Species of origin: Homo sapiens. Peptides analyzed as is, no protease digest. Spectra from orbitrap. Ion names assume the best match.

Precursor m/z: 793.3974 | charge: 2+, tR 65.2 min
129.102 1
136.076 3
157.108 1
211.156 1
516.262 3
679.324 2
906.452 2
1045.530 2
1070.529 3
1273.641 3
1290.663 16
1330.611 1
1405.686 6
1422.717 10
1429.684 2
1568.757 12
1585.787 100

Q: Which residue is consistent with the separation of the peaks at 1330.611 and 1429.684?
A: Gap 99.073: valine (V), residue mass 99.068.

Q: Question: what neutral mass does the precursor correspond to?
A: 1584.780 Da, calculated as (m/z − 1.00728) × 2.

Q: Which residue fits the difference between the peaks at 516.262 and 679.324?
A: The step is 163.062; tyrosine (Y) has residue mass 163.063 and matches it.

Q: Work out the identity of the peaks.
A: 1070.529 (y(8)) | 1330.611 (y(10)) | 1429.684 (y(11)) | 516.262 (b(4)) | 679.324 (b(5)) | 906.452 (b(7)) | 1290.663 (b(10)) | 1045.530 (b(8)-NH3) | 1273.641 (b(10)-NH3) | 1585.787 (prec) | 136.076 (imm. Y)

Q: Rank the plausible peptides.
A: RVMEYINRLDNY
ID confidence: secure, 99%
Other contenders: n/a

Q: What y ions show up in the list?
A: y8, y10 and y11.

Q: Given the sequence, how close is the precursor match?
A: Calculated m/z: 793.3932; error: +5.3 ppm.

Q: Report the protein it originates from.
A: Clathrin heavy chain 1 (CLTC, Q00610), residues 1039 to 1050.

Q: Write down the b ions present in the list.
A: b4, b5, b7 and b10.